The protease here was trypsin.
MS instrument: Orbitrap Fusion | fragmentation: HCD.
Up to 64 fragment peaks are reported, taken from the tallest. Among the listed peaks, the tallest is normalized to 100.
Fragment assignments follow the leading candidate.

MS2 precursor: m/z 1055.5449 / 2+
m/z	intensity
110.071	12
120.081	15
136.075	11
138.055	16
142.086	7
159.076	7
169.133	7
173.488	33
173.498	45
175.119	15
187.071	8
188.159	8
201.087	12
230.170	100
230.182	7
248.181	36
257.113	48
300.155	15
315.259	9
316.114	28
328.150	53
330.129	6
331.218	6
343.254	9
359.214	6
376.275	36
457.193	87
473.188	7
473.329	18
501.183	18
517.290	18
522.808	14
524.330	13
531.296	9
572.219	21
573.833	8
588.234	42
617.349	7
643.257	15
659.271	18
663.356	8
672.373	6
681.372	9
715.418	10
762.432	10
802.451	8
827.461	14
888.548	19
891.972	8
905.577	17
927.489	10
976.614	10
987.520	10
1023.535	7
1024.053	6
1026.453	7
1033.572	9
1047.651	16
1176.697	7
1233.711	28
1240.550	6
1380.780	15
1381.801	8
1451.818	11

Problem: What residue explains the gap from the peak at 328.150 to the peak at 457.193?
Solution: The observed gap, 129.043, agrees with the residue mass of glutamate (E), 129.043.

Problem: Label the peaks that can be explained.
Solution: 376.275 [y1]; 905.577 [y5]; 976.614 [y6]; 1047.651 [y7]; 1176.697 [y8]; 1233.711 [y9]; 1380.780 [y10]; 1451.818 [y11]; 891.972 [y14²⁺]; 927.489 [y15²⁺]; 142.086 [b1]; 257.113 [b2]; 328.150 [b3]; 457.193 [b4]; 588.234 [b5]; 659.271 [b6]; 888.548 [y5-NH3]; 300.155 [a3]; 159.076 [internal DA-CO]; 187.071 [internal DA]; 201.087 [internal AE]; 316.114 [internal DAE]; 120.081 [immonium F]; 136.075 [immonium Y]; 230.170 [tag ion]

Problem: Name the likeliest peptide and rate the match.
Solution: {"(ac)-VDAEMAAFGEAAPYLRK(tmt)": 0.99}